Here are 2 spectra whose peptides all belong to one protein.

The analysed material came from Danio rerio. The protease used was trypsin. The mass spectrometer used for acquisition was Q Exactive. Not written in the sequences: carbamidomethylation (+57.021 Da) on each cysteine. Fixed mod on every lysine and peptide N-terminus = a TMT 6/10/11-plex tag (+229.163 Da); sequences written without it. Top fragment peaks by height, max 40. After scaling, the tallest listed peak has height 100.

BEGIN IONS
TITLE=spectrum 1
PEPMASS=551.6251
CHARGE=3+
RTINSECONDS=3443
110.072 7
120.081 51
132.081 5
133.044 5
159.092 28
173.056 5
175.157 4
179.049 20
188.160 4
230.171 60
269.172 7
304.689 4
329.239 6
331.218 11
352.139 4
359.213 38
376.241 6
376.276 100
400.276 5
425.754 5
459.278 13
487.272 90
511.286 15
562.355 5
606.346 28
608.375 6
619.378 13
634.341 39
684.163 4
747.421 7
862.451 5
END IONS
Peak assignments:
376.276,y1
562.355,y2
619.378,y3
359.213,b1
487.272,b2
634.341,b3
747.421,b4
862.451,b5
331.218,a1
459.278,a2
606.346,a3
173.056,internal DG
120.081,imm(F)
159.092,imm(W)
230.171,cleaved tag
Match: EQFLDGDGWK
Confidence: 99%

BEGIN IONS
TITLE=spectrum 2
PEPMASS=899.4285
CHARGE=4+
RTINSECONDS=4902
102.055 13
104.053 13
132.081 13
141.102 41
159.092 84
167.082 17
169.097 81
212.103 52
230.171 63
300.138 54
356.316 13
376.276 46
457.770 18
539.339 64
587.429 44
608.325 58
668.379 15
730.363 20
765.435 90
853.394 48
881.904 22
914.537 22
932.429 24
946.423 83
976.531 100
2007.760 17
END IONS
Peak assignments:
376.276,y1
539.339,y2
668.379,y3
765.435,y4
976.531,y6
587.429,b1
914.537,b4
457.770,b4++
608.325,b6++
730.363,b8++
853.394,b10++
881.904,b11++
946.423,b12++
141.102,internal PA-CO
169.097,internal PA
212.103,internal PN
300.138,internal PAM
102.055,imm(E)
104.053,imm(M)
159.092,imm(W)
230.171,cleaved tag
Match: KPDDWDEDMDGEWEPAMIPNPEYK
Confidence: 99%

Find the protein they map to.
Calreticulin (calr3a, Q6PE26).

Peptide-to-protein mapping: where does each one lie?
EQFLDGDGWK (25-34), KPDDWDEDMDGEWEPAMIPNPEYK (249-272).

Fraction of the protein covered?
34 of 418 amino acid residues (8%).